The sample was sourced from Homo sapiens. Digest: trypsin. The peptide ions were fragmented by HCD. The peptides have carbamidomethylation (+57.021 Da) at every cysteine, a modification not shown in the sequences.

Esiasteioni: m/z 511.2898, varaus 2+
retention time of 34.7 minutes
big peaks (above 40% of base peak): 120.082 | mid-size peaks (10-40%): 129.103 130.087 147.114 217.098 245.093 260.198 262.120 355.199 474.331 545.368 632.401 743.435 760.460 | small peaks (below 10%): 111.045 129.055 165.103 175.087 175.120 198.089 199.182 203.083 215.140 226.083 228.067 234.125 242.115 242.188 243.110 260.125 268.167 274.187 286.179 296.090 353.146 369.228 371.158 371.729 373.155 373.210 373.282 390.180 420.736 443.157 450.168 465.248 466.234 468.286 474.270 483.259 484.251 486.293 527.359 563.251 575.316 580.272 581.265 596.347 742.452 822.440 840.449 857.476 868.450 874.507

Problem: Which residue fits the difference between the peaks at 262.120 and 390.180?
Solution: Peak-to-peak difference 128.060; matches glutamine (Q), residue mass 128.059.

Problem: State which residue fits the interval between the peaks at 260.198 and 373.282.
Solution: The two peaks differ by 113.084; this matches leucine or isoleucine (L/I), residue mass 113.084.

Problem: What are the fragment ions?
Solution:
147.114 → y1
260.198 → y2
373.282 → y3
474.331 → y4
545.368 → y5
632.401 → y6
760.460 → y7
874.507 → y8
262.120 → b2
390.180 → b3
129.103 → y1-H2O
130.087 → y1-NH3
242.188 → y2-H2O
527.359 → y5-H2O
742.452 → y7-H2O
743.435 → y7-NH3
371.729 → y7-H2O²⁺
857.476 → y8-NH3
245.093 → b2-NH3
373.155 → b3-NH3
234.125 → a2
215.140 → int TL
242.115 → int SAT-H2O
243.110 → int NQ
260.125 → int SAT
268.167 → int ATL-H2O
286.179 → int ATL
373.210 → int SATL
120.082 → imm(F)

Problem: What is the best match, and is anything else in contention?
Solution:
1. FNQSATLIK (secure, 99%)

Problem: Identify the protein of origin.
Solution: Zinc finger protein 394 (ZNF394, Q53GI3), residues 506 to 514.